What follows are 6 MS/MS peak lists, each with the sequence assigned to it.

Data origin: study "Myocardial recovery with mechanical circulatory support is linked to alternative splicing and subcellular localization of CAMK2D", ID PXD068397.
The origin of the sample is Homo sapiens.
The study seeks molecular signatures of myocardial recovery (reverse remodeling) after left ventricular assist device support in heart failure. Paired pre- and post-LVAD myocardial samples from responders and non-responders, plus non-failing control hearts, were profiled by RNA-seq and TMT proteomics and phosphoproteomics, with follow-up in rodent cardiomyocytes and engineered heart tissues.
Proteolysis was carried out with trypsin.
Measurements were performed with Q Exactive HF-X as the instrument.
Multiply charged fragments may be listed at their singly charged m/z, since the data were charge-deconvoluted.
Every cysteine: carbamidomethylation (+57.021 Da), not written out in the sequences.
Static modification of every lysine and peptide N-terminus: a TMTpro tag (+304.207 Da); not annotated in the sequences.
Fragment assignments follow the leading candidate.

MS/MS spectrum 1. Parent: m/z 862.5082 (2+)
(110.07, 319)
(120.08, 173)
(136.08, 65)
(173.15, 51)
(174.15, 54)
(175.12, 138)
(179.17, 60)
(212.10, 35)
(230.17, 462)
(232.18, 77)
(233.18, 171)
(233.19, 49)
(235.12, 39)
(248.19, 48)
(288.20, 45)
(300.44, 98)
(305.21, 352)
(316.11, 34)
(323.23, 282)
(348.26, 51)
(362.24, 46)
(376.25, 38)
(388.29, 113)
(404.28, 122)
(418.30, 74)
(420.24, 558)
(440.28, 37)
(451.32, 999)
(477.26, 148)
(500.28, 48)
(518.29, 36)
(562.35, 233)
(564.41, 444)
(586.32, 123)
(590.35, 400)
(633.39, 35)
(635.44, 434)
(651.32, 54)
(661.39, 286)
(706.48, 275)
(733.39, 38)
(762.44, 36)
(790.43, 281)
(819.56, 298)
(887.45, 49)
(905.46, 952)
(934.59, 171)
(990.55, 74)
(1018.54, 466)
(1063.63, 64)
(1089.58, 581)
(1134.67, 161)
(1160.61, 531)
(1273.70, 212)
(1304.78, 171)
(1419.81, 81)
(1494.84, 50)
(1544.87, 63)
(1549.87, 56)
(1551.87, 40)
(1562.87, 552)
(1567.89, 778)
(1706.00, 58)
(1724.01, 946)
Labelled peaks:
  451.32 y1 +K
  564.41 y2 +L
  635.44 y3 +A
  706.48 y4 +A
  819.56 y5 +L
  934.59 y6 +D
  1063.63 y7 +E
  1134.67 y8 +A
  1304.78 y10 +GL
  420.24 b1 +D
  477.26 b2 +G
  590.35 b3 +L
  661.39 b4 +A
  790.43 b5 +E
  905.46 b6 +D
  1018.54 b7 +L
  1089.58 b8 +A
  1160.61 b9 +A
  1273.70 b10 +L
  887.45 b6-H2O
  562.35 a3
  633.39 a4
  762.44 a5
  990.55 a7
  1724.01 prec
  316.11 internal AED
  305.21 intact tag
Possible sequences:
1) DGLAEDLAALK (confidence 99%)

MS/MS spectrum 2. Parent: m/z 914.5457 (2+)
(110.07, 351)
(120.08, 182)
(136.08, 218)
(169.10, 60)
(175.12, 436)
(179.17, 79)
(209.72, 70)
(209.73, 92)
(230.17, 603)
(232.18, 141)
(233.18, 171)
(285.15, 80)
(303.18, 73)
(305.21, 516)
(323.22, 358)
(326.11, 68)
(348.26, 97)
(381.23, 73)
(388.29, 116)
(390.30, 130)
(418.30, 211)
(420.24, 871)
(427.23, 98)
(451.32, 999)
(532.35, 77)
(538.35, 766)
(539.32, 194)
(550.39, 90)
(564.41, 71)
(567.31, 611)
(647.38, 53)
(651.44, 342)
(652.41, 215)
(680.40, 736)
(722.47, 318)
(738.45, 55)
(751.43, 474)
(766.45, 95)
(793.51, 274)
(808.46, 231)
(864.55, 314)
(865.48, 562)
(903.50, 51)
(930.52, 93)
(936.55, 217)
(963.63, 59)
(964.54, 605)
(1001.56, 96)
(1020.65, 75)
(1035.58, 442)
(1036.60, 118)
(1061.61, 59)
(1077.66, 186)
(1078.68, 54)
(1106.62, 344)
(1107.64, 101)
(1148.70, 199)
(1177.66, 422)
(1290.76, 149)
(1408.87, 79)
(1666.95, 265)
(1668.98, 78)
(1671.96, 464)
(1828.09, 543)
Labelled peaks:
  451.32 y1 +K
  538.35 y2 +S
  651.44 y3 +I
  722.47 y4 +A
  793.51 y5 +A
  864.55 y6 +A
  1077.66 y9 +GGV
  1148.70 y10 +A
  420.24 b1 +D
  567.31 b2 +F
  680.40 b3 +L
  751.43 b4 +A
  808.46 b5 +G
  865.48 b6 +G
  964.54 b7 +V
  1035.58 b8 +A
  1106.62 b9 +A
  1177.66 b10 +A
  539.32 a2
  652.41 a3
  936.55 a7
  1828.09 prec
  285.15 internal AGGV
  120.08 imm(F)
  305.21 intact tag
Possible sequences:
1) DFLAGGVAAAISK (confidence 99%)

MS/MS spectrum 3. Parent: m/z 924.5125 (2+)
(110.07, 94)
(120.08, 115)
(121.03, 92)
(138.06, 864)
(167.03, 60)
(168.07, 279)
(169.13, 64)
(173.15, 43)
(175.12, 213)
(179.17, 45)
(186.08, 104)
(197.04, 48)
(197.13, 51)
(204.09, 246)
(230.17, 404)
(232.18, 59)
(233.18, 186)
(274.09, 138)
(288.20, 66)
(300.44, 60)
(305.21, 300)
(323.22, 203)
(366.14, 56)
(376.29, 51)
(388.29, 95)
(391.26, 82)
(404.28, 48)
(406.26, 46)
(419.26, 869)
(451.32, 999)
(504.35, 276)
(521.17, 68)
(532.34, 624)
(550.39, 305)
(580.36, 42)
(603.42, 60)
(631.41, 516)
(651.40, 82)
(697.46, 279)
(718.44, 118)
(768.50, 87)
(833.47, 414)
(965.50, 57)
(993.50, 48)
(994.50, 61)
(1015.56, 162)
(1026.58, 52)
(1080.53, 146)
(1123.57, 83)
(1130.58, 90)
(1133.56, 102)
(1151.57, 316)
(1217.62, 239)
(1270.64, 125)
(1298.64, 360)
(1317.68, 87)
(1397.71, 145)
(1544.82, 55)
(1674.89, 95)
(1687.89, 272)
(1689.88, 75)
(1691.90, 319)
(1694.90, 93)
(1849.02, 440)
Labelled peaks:
  451.32 y1 +K
  550.39 y2 +V
  697.46 y3 +F
  768.50 y4 +A
  1015.56 y6 +CS
  1130.58 y7 +D
  1217.62 y8 +S
  419.26 b1 +N
  532.34 b2 +I
  631.41 b3 +V
  718.44 b4 +S
  833.47 b5 +D
  993.50 b6 +C
  1080.53 b7 +S
  1151.57 b8 +A
  1298.64 b9 +F
  1397.71 b10 +V
  1133.56 b8-H2O
  391.26 a1
  504.35 a2
  603.42 a3
  965.50 a6
  1123.57 a8
  1270.64 a9
  120.08 imm(F)
  305.21 intact tag
Possible sequences:
1) NIVSDCSAFVK (confidence 99%)

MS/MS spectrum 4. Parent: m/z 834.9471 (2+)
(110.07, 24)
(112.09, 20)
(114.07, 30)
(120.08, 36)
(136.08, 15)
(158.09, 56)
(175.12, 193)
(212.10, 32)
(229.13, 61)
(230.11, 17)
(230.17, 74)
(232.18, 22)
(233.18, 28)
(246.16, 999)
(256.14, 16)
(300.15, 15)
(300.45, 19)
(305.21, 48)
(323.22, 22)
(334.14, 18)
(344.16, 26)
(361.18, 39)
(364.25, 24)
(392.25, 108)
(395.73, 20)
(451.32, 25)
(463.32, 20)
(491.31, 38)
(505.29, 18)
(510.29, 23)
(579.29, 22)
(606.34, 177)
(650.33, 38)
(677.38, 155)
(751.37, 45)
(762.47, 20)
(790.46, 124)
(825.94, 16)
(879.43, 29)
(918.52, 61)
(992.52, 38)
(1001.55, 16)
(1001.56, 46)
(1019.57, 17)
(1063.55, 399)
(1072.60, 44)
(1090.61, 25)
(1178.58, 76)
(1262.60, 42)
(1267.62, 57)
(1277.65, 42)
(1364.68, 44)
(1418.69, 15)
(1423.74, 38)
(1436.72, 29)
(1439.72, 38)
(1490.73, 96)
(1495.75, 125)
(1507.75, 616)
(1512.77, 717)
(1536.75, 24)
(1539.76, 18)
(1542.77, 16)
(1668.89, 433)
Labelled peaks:
  175.12 y1 +R
  246.16 y2 +A
  361.18 y3 +D
  579.29 y5 +FA
  650.33 y6 +A
  751.37 y7 +T
  879.43 y8 +Q
  992.52 y9 +L
  1063.55 y10 +A
  1178.58 y11 +D
  1277.65 y12 +V
  392.25 b1 +S
  491.31 b2 +V
  606.34 b3 +D
  677.38 b4 +A
  790.46 b5 +L
  918.52 b6 +Q
  1019.57 b7 +T
  1090.61 b8 +A
  1423.74 b11 +FAD
  158.09 y1-NH3
  229.13 y2-NH3
  344.16 y3-NH3
  1001.56 b7-H2O
  1072.60 b8-H2O
  364.25 a1
  463.32 a2
  762.47 a5
  825.94 prec-H2O++
  1668.89 prec
  212.10 internal QT-H2O
  230.11 internal QT
  334.14 internal FAD
  112.09 imm(R-NH3)
  120.08 imm(F)
  305.21 intact tag
Possible sequences:
1) SVDALQTAFADAR (confidence 99%)

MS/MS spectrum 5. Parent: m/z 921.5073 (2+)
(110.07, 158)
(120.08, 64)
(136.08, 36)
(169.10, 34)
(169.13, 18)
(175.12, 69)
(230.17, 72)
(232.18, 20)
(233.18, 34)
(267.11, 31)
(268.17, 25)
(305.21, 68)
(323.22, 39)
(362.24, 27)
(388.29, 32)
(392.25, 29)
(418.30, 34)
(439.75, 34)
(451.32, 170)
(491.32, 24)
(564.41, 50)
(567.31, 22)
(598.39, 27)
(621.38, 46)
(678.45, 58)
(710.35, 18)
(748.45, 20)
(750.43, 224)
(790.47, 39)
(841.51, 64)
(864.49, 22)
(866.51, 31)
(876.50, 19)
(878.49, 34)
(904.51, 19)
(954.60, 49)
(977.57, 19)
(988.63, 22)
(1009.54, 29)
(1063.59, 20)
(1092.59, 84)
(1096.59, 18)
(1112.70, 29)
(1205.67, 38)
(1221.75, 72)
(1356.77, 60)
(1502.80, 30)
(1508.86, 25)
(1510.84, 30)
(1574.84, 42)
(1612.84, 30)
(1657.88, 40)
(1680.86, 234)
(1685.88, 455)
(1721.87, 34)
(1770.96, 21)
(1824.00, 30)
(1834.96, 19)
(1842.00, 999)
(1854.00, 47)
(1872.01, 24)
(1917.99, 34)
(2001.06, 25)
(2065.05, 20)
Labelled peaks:
  175.12 y1 +R
  750.43 y5
  1063.59 y8 +VVD
  362.24 b1 +G
  878.49 b7
  977.57 b8 +V
  1092.59 b9 +D
  1205.67 b10 +L
  1842.00 prec
  136.08 imm(Y)
  305.21 intact tag
Possible sequences:
1) GSSGSVVVDLLYWR (confidence 90%)

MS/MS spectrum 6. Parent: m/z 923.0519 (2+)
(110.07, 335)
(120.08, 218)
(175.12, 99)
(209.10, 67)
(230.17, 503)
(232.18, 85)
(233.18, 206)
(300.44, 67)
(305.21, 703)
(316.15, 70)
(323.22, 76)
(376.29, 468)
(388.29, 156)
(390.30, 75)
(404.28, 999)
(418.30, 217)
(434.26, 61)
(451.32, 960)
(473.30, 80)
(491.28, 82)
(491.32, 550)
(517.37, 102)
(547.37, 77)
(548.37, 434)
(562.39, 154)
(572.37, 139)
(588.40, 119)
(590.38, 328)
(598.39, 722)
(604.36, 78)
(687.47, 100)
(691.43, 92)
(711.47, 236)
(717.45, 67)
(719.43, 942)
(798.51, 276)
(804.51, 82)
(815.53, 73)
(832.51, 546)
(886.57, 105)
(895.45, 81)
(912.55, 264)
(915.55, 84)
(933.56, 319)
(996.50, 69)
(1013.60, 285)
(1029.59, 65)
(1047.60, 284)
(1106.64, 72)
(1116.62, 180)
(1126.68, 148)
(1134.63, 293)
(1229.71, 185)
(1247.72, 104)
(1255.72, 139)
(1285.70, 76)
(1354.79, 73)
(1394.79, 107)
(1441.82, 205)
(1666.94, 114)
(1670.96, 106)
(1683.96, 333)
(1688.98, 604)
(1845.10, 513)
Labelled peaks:
  451.32 y1 +K
  598.39 y2 +F
  711.47 y3 +L
  798.51 y4 +S
  912.55 y5 +N
  1013.60 y6 +T
  1126.68 y7 +L
  1255.72 y8 +E
  1354.79 y9 +V
  1441.82 y10 +S
  404.28 b1 +V
  491.32 b2 +S
  590.38 b3 +V
  719.43 b4 +E
  832.51 b5 +L
  933.56 b6 +T
  1047.60 b7 +N
  1134.63 b8 +S
  1247.72 b9 +L
  1394.79 b10 +F
  473.30 b2-H2O
  572.37 b3-H2O
  915.55 b6-H2O
  1029.59 b7-H2O
  1116.62 b8-H2O
  1229.71 b9-H2O
  376.29 a1
  562.39 a3
  691.43 a4
  804.51 a5
  1106.64 a8
  1845.10 prec
  316.15 internal SVE
  120.08 imm(F)
  305.21 intact tag
Possible sequences:
1) VSVELTNSLFK (confidence 99%)